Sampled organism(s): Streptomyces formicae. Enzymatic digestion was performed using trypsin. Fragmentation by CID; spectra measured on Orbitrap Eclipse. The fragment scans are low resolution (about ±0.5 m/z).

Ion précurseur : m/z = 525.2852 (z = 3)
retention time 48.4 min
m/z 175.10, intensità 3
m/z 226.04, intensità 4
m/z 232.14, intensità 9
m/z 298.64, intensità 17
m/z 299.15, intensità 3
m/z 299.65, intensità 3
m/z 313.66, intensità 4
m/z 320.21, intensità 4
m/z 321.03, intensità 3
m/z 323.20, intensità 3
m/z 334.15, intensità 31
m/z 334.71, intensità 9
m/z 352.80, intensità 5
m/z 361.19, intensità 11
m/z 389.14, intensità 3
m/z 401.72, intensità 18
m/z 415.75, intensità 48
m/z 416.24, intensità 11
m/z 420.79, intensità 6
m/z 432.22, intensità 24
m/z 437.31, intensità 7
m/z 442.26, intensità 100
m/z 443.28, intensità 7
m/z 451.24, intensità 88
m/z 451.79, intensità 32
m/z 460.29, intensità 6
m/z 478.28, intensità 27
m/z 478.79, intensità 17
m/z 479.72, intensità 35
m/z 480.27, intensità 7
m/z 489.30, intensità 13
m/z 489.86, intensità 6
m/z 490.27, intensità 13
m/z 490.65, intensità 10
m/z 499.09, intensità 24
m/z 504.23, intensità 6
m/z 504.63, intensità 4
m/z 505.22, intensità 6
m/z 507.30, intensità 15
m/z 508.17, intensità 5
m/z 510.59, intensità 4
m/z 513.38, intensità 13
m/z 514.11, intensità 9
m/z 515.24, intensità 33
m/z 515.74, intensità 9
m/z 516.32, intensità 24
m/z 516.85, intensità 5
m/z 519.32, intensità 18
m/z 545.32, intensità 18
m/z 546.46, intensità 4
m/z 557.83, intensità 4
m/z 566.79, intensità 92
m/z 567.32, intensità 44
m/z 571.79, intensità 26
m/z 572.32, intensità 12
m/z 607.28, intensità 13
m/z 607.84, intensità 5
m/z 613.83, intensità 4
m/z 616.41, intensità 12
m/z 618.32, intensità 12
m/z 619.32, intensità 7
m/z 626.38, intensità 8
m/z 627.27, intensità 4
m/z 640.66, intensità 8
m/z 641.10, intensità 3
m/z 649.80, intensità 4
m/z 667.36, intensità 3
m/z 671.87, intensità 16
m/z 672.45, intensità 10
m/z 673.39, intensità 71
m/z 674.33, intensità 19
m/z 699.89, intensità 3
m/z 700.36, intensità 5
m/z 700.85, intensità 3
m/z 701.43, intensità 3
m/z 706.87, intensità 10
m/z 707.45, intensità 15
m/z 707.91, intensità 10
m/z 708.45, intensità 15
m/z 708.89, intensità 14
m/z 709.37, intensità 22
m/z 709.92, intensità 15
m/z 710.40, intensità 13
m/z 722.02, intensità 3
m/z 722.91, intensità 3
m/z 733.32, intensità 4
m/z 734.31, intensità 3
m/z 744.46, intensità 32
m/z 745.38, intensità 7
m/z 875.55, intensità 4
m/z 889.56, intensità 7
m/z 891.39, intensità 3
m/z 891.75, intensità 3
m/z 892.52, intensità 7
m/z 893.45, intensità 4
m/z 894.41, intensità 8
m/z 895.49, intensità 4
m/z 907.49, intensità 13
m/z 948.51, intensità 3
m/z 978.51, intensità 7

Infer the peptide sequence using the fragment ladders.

The 3+ precursor ion, m/z 525.2852, has neutral mass 1572.834 Da.

From a start of water plus a proton (19.018), the y ions read from the C-terminal end:
y1 175.10: +156.08 = R
y2 232.14: +57.04 = G
y3 361.19: +129.05 = E
y4 432.22: +71.03 = A
y5 545.32: +113.10 = L/I
y6 616.41: +71.09 = A
y7 673.39: +56.98 = G
y8 744.46: +71.07 = A
y9 907.49: +163.03 = Y
y10 978.51: +71.02 = A
Step from the final y ion to the whole peptide (MH+): 595.33 = a gap (could be C(+57.02) + M, or Q + Y, after taking off the terminal +304.21, in either order)

b-ion series, N-terminus onward, starting at 1.007 (a proton):
b1 442.26: +441.25 = H with the terminal +304.21
b(n) 667.36: +225.10 = a gap (could be P + Q, in either order)

Joining the ladders at b 442.26 and y 978.51: 154.08 = a gap (could be G + P, in either order)

Reading, N- to C-terminus: (+304.21)-H[gap 154.08]AYAGALAEGR (unresolved stretches are given as masses). I and L are not distinguished.

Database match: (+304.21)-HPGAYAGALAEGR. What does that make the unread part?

154.08 Da is PG, whose residues add up to 154.074.
Its calculated mass is 1572.833 Da, and the precursor gives 1572.834.

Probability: 99%
Fragment matches: 175.10 [y1] | 232.14 [y2] | 361.19 [y3] | 432.22 [y4] | 545.32 [y5] | 616.41 [y6] | 673.39 [y7] | 744.46 [y8] | 907.49 [y9] | 978.51 [y10] | 489.86 [y10^2] | 566.79 [y12^2] | 442.26 [b1] | 298.64 [b3^2] | 667.36 [b4] | 334.15 [b4^2] | 415.75 [b5^2] | 451.24 [b6^2] | 479.72 [b7^2] | 515.24 [b8^2] | 571.79 [b9^2] | 607.28 [b10^2] | 671.87 [b11^2] | 700.36 [b12^2] | 519.32 [precursor-18^3] | 443.28 [b1 13C] | 546.46 [y5 13C] | 674.33 [y7 13C] | 745.38 [y8 13C]